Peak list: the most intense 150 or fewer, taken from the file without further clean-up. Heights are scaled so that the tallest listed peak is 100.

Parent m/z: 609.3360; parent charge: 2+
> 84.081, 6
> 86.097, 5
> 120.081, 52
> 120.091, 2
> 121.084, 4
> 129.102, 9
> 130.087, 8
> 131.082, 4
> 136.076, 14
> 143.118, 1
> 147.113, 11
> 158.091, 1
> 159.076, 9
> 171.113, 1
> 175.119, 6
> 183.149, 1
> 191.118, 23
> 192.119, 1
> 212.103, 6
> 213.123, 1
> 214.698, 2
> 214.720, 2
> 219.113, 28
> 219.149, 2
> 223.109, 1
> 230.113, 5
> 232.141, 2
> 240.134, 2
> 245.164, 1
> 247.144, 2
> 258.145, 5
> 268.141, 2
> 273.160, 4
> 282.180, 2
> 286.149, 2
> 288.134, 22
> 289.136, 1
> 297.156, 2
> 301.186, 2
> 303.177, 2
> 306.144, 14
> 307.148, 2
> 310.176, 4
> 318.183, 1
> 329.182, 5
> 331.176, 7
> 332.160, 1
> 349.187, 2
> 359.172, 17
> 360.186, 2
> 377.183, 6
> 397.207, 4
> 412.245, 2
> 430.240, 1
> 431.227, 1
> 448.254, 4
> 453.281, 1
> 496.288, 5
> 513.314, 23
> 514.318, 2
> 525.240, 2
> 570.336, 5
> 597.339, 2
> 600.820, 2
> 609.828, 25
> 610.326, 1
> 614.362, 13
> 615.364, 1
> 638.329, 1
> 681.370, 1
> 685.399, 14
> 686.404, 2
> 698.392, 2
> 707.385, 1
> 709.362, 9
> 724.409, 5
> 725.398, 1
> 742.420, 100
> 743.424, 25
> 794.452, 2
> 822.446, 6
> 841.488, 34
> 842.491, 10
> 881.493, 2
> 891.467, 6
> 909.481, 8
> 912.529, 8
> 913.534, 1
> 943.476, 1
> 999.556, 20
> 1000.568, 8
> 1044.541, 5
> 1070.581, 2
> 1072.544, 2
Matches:
  FASAVGATPIAGR [99%]
Molecular formula: C54H88N16O16
Calculated monoisotopic mass: 1216.6564 Da
Explained intensity: 74%
Cleavages seen: 10 of 12
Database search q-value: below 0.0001
Protein's organism: Dreissena polymorpha
Observed mass: 1216.657 Da
Stretches of unproven order: F1-A2, P9-I10
Fragment ions: 175.119 is y1; 232.141 is y2; 303.177 is y3; 513.314 is y5; 614.362 is y6; 685.399 is y7; 742.420 is y8; 841.488 is y9; 912.529 is y10; 999.556 is y11; 219.113 is b2; 306.144 is b3; 377.183 is b4; 158.091 is y1-NH3; 286.149 is y3-NH3; 496.288 is y5-NH3; 597.339 is y6-NH3; 724.409 is y8-H2O; 725.398 is y8-NH3; 412.245 is y9-H2O++; 448.254 is y10-NH3++; 288.134 is b3-H2O; 359.172 is b4-H2O; 191.118 is a2; 349.187 is a4; 600.820 is p-NH3++; 131.082 is int(AS-CO); 143.118 is int(AV-CO); 159.076 is int(AS); 171.113 is int(AV); 212.103 is int(ASA-H2O); 230.113 is int(ASA); 240.134 is int(SAV-H2O); 258.145 is int(SAV); 282.180 is int(PIA); 329.182 is int(ASAV); 86.097 is L/I immonium; 120.081 is F immonium; 121.084 is F immonium iso1; 192.119 is a2 iso1; 289.136 is b3-H2O iso1; 307.148 is b3 iso1; 514.318 is y5 iso1; 615.364 is y6 iso1; 686.404 is y7 iso1; 743.424 is y8 iso1; 842.491 is y9 iso1; 913.534 is y10 iso1; 1000.568 is y11 iso1

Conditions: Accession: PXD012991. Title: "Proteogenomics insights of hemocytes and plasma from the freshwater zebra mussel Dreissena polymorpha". The sample comes from Dreissena polymorpha. The sample was digested using trypsin. The mass spectrometer used for acquisition was Q Exactive.